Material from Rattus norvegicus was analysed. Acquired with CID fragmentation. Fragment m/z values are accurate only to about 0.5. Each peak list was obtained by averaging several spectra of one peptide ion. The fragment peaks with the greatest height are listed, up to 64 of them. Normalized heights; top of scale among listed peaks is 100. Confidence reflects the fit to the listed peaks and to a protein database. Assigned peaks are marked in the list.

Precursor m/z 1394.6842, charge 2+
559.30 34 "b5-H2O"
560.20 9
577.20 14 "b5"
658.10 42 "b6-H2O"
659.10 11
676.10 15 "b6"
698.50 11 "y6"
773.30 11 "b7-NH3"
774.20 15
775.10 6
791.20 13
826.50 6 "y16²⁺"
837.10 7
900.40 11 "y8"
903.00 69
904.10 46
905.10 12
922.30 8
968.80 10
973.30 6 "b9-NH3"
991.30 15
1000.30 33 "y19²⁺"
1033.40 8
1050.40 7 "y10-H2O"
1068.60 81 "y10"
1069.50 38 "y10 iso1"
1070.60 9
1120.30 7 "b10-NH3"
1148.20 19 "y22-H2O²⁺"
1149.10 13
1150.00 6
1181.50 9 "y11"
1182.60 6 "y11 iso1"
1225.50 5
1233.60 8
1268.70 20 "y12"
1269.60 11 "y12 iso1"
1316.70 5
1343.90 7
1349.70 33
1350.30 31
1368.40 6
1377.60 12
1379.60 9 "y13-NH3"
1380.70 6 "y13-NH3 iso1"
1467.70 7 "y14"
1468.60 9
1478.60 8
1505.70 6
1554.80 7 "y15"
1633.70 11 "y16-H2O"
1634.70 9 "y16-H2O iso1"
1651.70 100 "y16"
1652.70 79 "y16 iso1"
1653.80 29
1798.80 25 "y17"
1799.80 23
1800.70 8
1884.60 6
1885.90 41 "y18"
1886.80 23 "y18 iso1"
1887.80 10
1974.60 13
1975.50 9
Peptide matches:
1. C[Pyro-carbamidomethyl]FANTVNLSFPSAQSLPASDTHLTVK - confident
Mods: cyclised carbamidomethylation on C1
Calculated monoisotopic mass: 2787.3538 Da
Matched intensity: 59%
Backbone bonds with an ion: 13 of 25
Stretches of unproven order: C1-T5, A13-Q14, P17-A18, S19-D20, T21-K26